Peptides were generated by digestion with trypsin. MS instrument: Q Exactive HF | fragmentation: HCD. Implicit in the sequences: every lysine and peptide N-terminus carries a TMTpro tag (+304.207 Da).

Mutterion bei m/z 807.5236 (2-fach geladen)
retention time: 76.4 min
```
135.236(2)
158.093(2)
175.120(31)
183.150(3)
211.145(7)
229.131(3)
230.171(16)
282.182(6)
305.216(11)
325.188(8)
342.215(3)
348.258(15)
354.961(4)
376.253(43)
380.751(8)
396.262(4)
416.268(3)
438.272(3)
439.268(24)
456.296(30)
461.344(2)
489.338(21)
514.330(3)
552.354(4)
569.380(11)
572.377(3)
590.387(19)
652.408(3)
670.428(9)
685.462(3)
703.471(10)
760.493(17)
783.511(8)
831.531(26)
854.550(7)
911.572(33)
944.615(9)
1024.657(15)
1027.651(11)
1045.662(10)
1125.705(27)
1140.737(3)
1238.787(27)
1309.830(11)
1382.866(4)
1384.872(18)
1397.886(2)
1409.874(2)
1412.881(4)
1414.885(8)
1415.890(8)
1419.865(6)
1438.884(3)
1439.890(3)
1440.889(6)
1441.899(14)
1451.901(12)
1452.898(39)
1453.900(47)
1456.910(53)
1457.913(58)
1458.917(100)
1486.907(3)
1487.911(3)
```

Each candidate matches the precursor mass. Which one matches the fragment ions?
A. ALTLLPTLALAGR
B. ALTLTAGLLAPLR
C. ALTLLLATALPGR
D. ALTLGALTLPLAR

It's D: ALTLGALTLPLAR. The counts of b and y ions that match are 12 for A, 13 for B, 11 for C and 18 for D.

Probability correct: 99%
Annotation:
  158.093 y1-NH3
  175.120 y1
  183.150 int(LP-CO)
  211.145 int(LP)
  229.131 y2-NH3
  282.182 int(PLA)
  305.216 tag ion
  342.215 y3-NH3
  348.258 a1
  376.253 b1
  439.268 y4-NH3
  456.296 y4
  461.344 a2
  489.338 b2
  552.354 y5-NH3
  569.380 y5
  572.377 b3-H2O
  590.387 b3
  670.428 y6
  685.462 b4-H2O
  703.471 b4
  760.493 b5
  783.511 y7
  831.531 b6
  854.550 y8
  911.572 y9
  944.615 b7
  1024.657 y10
  1027.651 b8-H2O
  1045.662 b8
  1125.705 y11
  1140.737 b9-H2O
  1238.787 y12